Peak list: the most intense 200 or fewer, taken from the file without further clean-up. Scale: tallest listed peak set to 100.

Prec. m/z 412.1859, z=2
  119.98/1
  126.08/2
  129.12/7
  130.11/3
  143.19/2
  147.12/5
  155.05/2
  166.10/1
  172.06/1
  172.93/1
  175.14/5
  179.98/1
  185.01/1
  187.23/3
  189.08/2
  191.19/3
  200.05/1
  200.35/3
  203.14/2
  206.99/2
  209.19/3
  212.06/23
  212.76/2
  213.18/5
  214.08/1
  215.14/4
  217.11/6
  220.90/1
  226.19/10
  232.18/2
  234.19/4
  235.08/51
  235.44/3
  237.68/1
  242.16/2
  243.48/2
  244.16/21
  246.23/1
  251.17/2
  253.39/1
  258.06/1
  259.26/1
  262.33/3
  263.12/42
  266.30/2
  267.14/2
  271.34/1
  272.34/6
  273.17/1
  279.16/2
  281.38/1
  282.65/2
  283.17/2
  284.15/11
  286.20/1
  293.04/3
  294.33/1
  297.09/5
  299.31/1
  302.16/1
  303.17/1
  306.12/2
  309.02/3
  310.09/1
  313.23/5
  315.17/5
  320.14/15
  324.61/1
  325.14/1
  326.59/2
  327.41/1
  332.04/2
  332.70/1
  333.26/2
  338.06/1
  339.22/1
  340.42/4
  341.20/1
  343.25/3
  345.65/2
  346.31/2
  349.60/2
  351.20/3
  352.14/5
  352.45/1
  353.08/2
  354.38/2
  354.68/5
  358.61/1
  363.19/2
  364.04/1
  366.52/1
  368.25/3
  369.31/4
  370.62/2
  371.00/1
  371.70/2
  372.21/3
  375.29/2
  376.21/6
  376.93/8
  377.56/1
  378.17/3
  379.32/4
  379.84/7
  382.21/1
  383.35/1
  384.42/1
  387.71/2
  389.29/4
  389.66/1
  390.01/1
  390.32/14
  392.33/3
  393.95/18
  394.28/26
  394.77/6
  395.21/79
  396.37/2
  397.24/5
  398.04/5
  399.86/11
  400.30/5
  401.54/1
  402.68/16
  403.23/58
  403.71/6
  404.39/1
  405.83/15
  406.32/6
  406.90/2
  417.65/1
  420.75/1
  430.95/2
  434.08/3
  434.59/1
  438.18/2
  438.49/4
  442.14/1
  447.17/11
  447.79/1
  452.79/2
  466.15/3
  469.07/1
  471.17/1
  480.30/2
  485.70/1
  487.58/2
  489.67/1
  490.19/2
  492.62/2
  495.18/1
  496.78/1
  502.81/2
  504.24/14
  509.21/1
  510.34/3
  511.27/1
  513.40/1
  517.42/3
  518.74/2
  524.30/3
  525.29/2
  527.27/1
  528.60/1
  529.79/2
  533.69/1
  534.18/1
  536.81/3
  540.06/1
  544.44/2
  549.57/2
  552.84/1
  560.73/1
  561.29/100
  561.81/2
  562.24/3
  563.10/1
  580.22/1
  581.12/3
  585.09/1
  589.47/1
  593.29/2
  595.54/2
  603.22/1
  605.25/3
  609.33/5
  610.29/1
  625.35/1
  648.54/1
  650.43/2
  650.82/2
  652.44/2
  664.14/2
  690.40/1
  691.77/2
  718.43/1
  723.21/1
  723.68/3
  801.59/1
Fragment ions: y(1) (175.14), a(2) (235.08), b(2) (263.12), y(3)-H2O (315.17), b(3) (320.14), y(3) (333.26), y(4)-H2O (372.21), y(4) (390.32), parent-H2O^2 (403.23), b(5) (434.08), y(5) (447.17), y(6) (504.24), y(7) (561.29)
Rank 1: DFGGGGTGR
Confidence: 99%
PTMs: none | Precursor mass error: -5.8 ppm | Matched intensity: 34% | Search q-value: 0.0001 | Organism: Prymnesium parvum

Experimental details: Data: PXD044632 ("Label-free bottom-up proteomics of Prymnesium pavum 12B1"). The origin of the sample is Prymnesium parvum. Recorded for this sample: strain: 12B1; material: lyophilized cell pellet; extract: tryptic peptides (urea/SDS lysate). Proteolytic enzyme: trypsin. Peptides were fragmented with CID and the spectra were recorded on Orbitrap Fusion. Fragment tolerance: 0.5 m/z.